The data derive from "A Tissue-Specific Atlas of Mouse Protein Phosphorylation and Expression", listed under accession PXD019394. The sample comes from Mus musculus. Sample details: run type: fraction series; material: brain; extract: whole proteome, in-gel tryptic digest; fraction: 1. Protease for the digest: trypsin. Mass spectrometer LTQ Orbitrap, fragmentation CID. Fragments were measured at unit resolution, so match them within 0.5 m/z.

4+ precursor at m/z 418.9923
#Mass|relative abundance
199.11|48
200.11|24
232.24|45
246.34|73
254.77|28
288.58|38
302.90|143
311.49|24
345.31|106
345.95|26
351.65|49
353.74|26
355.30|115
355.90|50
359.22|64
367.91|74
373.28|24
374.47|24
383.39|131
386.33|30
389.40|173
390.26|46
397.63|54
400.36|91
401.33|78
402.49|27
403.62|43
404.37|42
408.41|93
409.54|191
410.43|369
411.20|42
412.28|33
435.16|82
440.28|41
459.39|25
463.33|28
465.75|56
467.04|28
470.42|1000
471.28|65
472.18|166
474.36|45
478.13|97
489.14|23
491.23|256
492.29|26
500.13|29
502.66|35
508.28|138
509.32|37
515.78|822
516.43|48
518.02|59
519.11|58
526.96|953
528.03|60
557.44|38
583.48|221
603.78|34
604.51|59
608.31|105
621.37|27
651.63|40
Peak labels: none made
Peptide call: no confident match